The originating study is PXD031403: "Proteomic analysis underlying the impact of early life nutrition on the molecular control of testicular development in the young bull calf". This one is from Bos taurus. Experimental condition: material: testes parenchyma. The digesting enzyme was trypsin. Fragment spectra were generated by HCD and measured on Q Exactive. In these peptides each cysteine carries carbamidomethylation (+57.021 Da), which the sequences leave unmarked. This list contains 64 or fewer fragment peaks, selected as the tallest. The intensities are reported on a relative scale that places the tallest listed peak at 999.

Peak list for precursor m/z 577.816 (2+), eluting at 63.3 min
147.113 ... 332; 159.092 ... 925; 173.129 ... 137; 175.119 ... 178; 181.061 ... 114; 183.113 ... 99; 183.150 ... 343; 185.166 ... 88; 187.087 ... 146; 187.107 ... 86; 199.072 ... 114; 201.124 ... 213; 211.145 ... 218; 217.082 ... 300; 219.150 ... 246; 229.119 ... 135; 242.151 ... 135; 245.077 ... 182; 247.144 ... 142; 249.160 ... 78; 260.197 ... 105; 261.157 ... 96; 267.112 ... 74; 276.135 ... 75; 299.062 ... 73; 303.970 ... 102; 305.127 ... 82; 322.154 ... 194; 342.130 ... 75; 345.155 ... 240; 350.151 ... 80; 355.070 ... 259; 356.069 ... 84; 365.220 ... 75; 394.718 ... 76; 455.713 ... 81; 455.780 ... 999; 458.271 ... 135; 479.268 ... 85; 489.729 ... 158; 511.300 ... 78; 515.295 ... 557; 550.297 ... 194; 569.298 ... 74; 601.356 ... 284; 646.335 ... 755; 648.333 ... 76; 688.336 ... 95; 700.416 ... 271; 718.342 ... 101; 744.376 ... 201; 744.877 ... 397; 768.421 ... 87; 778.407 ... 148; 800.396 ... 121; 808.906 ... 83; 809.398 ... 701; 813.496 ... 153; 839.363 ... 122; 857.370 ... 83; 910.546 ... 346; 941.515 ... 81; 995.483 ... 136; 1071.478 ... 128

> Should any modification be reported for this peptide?
None to report.

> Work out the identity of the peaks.
147.113 is y1; 365.220 is y3; 700.416 is y6; 813.496 is y7; 910.546 is y8; 455.780 is y8^2; 245.077 is b2; 342.130 is b3; 201.124 is y2-NH3; 511.300 is y9-H2O^2; 217.082 is a2; 569.298 is parent-NH3^2

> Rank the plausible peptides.
DEPLVHVFAK
Chance of being right: 0.99

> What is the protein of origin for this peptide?
Proteasome assembly chaperone 3 (PSMG3, Q2NKS3), residues 71 to 80.